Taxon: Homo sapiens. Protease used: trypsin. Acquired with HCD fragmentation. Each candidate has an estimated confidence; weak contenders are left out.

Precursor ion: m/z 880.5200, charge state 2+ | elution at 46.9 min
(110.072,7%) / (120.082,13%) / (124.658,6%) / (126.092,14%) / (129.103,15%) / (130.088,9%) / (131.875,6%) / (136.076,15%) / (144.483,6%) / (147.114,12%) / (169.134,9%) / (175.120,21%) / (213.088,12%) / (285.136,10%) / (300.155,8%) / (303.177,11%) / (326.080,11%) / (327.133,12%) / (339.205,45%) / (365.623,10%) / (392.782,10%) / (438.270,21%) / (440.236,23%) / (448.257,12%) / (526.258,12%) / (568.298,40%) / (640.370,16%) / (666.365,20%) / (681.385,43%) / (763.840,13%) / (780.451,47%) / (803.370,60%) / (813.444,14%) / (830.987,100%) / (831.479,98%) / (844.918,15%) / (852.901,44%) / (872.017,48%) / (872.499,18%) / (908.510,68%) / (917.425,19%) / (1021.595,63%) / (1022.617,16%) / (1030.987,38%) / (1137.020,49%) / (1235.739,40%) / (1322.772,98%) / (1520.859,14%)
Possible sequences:
1. [Acetyl]-VPAKSTLLQVLQHQR, probable
Error: +8.5 ppm
Matched intensity: 41%
Bonds covered: 10 of 14
From protein: Tetratricopeptide repeat protein 4 (TTC4, O95801)
Position in protein: 340-354
Stretches of unproven order: V1-K4, T6-L7
Fragment annotation:
y1 +R 175.120
y2 +Q 303.177
y3 +H 440.236
y4 +Q 568.298
y5 +L 681.385
y6 +V 780.451
y7 +Q 908.510
y8 +L 1021.595
y10 +TL 1235.739
y11 +S 1322.772
b4 438.270
p-NH3++ 872.017
immonium H 110.072